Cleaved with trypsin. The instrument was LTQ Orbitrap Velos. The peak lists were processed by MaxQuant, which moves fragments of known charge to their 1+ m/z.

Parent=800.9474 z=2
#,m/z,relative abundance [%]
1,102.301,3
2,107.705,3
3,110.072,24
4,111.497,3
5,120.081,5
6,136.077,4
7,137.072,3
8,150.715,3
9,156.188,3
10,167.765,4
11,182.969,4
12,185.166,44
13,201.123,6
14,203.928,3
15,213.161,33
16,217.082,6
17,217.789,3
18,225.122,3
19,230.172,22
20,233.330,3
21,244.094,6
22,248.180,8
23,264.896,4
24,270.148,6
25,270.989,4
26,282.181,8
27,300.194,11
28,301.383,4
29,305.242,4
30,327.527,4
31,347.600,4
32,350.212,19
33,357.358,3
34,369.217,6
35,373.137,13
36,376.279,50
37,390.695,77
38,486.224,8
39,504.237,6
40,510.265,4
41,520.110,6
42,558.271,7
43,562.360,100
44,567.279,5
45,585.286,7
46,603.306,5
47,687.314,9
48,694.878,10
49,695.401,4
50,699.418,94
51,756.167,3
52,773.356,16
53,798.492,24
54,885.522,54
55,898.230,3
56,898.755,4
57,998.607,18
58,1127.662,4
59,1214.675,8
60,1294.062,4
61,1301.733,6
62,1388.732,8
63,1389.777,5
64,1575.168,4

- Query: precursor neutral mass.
  1599.880 Da, from (m/z − 1.00728) × 2.

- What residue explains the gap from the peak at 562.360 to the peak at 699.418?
  Taking the difference yields 137.058, in agreement with histidine (H), residue mass 137.059.

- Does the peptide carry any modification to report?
  Yes, it bears a TMT 6/10/11-plex tag on K12.

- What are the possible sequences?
  VLSSSEISVHWK[TMT6plex]
How sure: confident, 99%
Alternative assignments: n/a

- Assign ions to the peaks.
  y2+ at 562.360; y3+ at 699.418; y5+ at 885.522; y1+ at 376.279; a2+ at 185.166; b2+ at 213.161; y4+ at 798.492; immonium H at 110.072; cleaved tag at 230.172; y6+ at 998.607; b3+ at 300.194; y10++ at 694.878; b3-H2O+ at 282.181; y8+ at 1214.675; b6-H2O+ at 585.286; b4-H2O+ at 369.217; internal LS at 201.123; internal SE at 217.082; b6+ at 603.306; y7+ at 1127.662

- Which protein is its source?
  Contactin-1 (Cntn1, P12960), residues 821 to 832.

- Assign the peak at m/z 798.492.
  The peak at m/z 798.492 is assigned to y4+, which represents the last 4 residues (VHWK), charge 1+.

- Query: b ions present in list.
  b2, b3 and b6.

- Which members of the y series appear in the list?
  y1, y2, y3, y4, y5, y6, y7, y8 and y10.